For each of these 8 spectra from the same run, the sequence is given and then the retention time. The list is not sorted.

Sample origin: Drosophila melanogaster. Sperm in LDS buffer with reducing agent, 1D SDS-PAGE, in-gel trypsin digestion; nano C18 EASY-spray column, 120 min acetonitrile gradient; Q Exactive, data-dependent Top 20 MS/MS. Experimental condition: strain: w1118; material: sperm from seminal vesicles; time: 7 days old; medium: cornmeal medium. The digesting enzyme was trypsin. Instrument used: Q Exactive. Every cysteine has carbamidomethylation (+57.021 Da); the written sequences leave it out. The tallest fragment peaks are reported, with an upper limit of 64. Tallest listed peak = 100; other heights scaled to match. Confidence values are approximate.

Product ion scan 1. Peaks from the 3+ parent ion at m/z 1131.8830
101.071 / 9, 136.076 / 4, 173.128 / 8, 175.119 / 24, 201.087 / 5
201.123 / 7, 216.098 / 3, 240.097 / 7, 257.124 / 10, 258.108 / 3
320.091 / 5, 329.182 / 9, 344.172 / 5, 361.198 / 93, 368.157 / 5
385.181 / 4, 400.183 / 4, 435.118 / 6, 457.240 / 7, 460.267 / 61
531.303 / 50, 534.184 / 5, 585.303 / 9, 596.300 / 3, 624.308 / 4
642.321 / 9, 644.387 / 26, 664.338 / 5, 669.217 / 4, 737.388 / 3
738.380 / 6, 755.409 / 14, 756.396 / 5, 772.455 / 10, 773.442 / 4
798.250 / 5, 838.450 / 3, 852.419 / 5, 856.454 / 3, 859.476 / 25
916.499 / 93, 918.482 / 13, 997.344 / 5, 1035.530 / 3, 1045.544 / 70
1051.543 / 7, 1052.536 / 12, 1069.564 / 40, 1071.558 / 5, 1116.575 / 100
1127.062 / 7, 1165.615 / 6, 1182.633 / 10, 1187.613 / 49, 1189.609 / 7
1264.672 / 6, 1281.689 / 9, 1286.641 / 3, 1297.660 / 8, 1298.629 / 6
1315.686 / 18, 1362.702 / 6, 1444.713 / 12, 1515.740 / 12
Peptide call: SLQQQGITNVLVDGM[Oxidation]DYAEQAAEGSQLAVWR (99%)
Annotated peaks:
101.07,imm(Q)
136.08,imm(Y)
173.13,a2
175.12,y1
201.09,int. AE
201.12,b2
216.10,int. TN
240.10,int. EQ-H2O
257.12,int. QQ
258.11,int. EQ
320.09,int. DGM[Oxidation]
329.18,b3
344.17,y2-NH3
361.20,y2
385.18,int. QQQ
400.18,int. AEQA
435.12,int. DGM[Oxidation]D
457.24,b4
460.27,y3
531.30,y4
585.30,b5
624.31,b6-H2O
642.32,b6
644.39,y5
737.39,b7-H2O
738.38,b7-NH3
755.41,b7
772.46,y6
838.45,b8-H2O
856.45,b8
859.48,y7
916.50,y8
1045.54,y9
1051.54,b10-H2O
1052.54,b10-NH3
1069.56,b10
1116.58,y10
1165.62,b11-NH3
1187.61,y11
1297.66,y12-H2O
1315.69,y12
1444.71,y13
1515.74,y14
RT (min): 94.2

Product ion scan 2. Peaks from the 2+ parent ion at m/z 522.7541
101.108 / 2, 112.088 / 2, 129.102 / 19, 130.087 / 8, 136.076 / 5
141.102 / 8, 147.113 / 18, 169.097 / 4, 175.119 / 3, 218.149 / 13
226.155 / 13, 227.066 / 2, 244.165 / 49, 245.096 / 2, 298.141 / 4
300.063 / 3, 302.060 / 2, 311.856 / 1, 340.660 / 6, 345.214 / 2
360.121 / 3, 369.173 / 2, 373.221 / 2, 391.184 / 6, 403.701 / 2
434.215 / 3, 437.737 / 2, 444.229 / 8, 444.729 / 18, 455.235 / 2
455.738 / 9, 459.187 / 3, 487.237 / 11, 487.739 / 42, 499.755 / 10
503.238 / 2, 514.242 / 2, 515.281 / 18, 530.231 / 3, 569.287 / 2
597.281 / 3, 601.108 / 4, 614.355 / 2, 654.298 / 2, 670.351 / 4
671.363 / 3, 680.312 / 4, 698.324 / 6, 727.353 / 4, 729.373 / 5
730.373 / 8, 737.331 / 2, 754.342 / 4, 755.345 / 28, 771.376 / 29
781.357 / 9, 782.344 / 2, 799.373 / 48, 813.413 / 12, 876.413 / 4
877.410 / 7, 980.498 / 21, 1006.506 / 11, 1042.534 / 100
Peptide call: APM[Oxidation]DVPAEAK (99%)
Annotated peaks:
101.11,imm(K)
129.10,y1-H2O
130.09,y1-NH3
141.10,a2
147.11,y1
169.10,b2
218.15,y2
455.24,y9-CH4SO++
487.24,y9++
514.24,prec-NH3++
515.28,y5
530.23,b5
614.36,y6
680.31,b7-H2O
698.32,b7
729.37,y7
876.41,y8
Probable co-eluting peptide: RYNYTTPK, charge 2, m/z 521.77; its peaks: y2 244.17, y3 345.21, b3 434.22, b4 597.28, b6 799.37
RT (min): 30.4

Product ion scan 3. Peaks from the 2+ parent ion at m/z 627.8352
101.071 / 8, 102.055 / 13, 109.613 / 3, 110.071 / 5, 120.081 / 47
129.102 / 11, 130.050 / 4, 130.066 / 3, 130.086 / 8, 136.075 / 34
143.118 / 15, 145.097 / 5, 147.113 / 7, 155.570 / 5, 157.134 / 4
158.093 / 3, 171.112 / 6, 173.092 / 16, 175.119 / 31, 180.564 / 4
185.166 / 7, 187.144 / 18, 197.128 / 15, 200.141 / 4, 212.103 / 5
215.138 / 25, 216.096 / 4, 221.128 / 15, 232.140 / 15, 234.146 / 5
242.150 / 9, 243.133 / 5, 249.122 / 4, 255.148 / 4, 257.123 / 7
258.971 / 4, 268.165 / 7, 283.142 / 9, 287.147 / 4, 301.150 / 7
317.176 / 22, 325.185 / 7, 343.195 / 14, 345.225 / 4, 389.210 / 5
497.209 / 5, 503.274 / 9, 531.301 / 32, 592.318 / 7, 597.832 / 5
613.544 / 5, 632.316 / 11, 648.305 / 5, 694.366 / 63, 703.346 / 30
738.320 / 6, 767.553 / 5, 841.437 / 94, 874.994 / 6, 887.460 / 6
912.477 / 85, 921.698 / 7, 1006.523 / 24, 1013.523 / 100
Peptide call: GAITAFYWLGR (99%)
Annotated peaks:
101.07,a2
120.08,imm(F)
136.08,imm(Y)
143.12,int. LG-CO
145.10,int. TA-CO
158.09,y1-NH3
171.11,int. LG
173.09,int. TA
175.12,y1
187.14,int. IT-CO
197.13,int. IT-H2O
215.14,int. IT
232.14,y2
242.15,b3
325.19,b4-H2O
343.20,b4
345.23,y3
531.30,y4
694.37,y5
841.44,y6
912.48,y7
1013.52,y8
RT (min): 82.9

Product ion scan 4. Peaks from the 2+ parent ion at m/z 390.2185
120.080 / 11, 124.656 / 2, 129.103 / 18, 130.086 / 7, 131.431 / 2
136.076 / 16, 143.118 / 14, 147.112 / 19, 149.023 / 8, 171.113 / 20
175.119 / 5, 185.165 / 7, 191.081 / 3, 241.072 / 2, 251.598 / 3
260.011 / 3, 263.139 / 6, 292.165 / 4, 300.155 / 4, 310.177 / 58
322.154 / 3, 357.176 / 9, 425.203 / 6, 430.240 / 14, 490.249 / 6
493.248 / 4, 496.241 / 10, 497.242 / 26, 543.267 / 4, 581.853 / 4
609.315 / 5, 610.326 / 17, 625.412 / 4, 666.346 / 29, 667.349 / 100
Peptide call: IGIADYK (99%)
Annotated peaks:
129.10,y1-H2O
130.09,y1-NH3
136.08,imm(Y)
143.12,a2
147.11,y1
171.11,b2
292.17,y2-H2O
300.16,int. IAD
310.18,y2
357.18,int. GIAD
425.20,y3
496.24,y4
666.35,y6
RT (min): 45.6

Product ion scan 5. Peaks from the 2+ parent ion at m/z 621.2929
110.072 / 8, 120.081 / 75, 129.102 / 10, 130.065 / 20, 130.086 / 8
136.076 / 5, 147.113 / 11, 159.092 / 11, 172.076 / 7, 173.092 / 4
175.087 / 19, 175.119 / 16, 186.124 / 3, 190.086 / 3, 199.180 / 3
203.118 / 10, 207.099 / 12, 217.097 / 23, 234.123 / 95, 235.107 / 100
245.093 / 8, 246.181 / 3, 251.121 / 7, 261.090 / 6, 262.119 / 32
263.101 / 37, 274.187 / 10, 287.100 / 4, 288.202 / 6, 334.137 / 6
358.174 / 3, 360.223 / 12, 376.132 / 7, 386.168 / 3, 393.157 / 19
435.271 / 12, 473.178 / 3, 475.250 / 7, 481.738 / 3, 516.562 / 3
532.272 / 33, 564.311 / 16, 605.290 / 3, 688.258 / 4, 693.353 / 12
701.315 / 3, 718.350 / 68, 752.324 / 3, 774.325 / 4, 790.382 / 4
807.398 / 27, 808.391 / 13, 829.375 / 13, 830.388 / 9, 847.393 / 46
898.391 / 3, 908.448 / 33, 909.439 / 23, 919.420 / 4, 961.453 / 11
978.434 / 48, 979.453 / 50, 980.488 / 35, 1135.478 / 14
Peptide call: DFATNEEFLR (99%)
Annotated peaks:
120.08,imm(F)
175.12,y1
235.11,a2
245.09,b2-H2O
263.10,b2
288.20,y2
334.14,b3
435.27,y3
564.31,y4
693.35,y5
807.40,y6
908.45,y7
Probable co-eluting peptide: NFMEWGDNVK, charge 2, m/z 620.28; its peaks: y1 147.11, y2 246.18, b2 262.12, y3 360.22, b3 393.16, y4 475.25, y5 532.27, y6 718.35, y7 847.39, y8 978.43
RT (min): 65.6

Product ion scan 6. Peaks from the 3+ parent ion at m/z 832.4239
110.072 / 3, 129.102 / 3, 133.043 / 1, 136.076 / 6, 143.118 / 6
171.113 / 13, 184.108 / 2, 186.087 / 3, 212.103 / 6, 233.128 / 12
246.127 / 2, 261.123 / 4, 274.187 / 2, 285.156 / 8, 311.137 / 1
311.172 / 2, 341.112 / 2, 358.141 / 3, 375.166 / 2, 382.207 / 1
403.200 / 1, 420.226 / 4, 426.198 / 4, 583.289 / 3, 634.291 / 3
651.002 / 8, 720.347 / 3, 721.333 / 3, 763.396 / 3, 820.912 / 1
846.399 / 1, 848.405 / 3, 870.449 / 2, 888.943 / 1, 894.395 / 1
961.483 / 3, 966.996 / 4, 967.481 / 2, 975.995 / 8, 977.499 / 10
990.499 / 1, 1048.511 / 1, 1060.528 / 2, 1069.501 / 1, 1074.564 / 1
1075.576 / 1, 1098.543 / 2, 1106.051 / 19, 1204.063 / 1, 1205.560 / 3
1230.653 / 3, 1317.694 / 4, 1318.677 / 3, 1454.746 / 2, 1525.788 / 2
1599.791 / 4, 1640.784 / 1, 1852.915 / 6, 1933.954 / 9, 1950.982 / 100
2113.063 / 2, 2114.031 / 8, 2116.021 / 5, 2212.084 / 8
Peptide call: VANPYPNVDAHSGVLLQHYCLK (99%)
Annotated peaks:
110.07,imm(H)
129.10,y1-H2O
133.04,imm(C(cam))
136.08,imm(Y)
143.12,a2
171.11,b2
184.11,int. NP-CO
186.09,int. AN
212.10,int. NP
233.13,int. PY-CO
261.12,int. PY
285.16,b3
311.17,int. PNV
375.17,int. NPY
382.21,b4
403.20,y3-NH3
420.23,y3
426.20,int. PNVD
583.29,y4
634.29,int. PNVDAH
720.35,y5
763.40,y13++
820.91,y14++
848.41,y6
870.45,y15++
961.48,y7
967.00,y17-H2O++
967.48,y17-NH3++
976.00,y17++
1048.51,y18-H2O++
1074.56,y8
1075.58,y8 isotope
1106.05,y19++
1230.65,y10
1317.69,y11
1454.75,y12
1525.79,y13
1933.95,y17-NH3
1950.98,y17
2114.03,y18
RT (min): 65.4

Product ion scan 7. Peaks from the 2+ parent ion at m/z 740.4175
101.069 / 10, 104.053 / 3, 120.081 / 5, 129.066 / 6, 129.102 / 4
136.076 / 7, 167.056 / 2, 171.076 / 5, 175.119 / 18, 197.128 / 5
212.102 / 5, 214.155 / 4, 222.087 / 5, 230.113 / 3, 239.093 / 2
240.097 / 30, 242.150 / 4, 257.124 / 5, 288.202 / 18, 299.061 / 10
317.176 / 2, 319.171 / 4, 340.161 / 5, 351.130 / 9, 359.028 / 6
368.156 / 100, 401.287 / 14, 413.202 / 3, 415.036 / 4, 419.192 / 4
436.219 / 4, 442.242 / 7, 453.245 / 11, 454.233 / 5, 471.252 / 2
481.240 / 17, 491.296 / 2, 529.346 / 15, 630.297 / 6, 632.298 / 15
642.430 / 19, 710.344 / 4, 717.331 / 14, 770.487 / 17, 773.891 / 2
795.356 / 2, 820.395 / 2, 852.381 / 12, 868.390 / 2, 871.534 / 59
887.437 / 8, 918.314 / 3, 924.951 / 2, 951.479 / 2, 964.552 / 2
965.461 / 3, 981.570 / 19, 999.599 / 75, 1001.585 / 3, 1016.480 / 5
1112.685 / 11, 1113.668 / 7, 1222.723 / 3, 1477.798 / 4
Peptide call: [Gln->pyro-Glu]-QQQIQTQLQILR (99%)
Annotated peaks:
175.12,y1
212.10,a2
214.16,int. QI-CO
222.09,b2-H2O
230.11,int. QT
240.10,b2
242.15,int. QI
257.12,int. QQ
288.20,y2
340.16,a3
351.13,b3-NH3
368.16,b3
401.29,y3
453.25,a4
471.25,int. QIQT
481.24,b4
491.30,y8-H2O++
529.35,y4
642.43,y5
710.34,b6
770.49,y6
820.40,b7-H2O
871.53,y7
951.48,b8
999.60,y8
1112.69,y9
1222.72,y10-H2O
RT (min): 76.3

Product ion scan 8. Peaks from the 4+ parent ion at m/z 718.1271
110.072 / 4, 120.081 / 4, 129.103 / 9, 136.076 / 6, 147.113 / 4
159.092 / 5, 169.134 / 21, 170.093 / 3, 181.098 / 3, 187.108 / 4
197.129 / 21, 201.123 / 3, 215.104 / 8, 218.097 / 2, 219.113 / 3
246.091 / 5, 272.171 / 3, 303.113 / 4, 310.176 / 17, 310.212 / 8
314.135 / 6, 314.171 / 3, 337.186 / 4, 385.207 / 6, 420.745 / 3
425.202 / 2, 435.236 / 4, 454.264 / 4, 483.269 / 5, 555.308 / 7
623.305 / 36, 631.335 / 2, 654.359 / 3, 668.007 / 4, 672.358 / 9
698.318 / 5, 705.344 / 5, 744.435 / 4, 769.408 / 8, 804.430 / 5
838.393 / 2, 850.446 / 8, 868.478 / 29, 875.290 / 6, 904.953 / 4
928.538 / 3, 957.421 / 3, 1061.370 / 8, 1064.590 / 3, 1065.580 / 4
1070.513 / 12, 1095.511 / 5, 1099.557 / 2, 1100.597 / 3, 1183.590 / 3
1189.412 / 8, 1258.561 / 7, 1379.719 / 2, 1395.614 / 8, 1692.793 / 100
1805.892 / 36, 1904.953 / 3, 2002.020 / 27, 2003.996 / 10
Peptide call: VDVTKEPVPVLPTVHYNMGGIPTDYK (99%)
Annotated peaks:
110.07,imm(H)
129.10,y1-H2O
136.08,imm(Y)
147.11,y1
169.13,int. PV-CO
187.11,a2
197.13,int. PV
201.12,int. VT
215.10,b2
218.10,int. NM-CO
246.09,int. NM
303.11,int. NMG
310.18,y2
310.21,int. PVL
314.14,int. PTD
314.17,b3
385.21,b7++
425.20,y3
435.24,int. PTVH
454.26,int. KEPV
483.27,b9++
623.31,y5
668.01,y18+++
672.36,b6
698.32,y12++
769.41,b7
838.39,y15-NH3++
868.48,b8
1064.59,b10
1095.51,y10
1099.56,y20++
1258.56,y11
1395.61,y12
1692.79,y15
1805.89,y16
1904.95,y17
2002.02,y18
RT (min): 71.2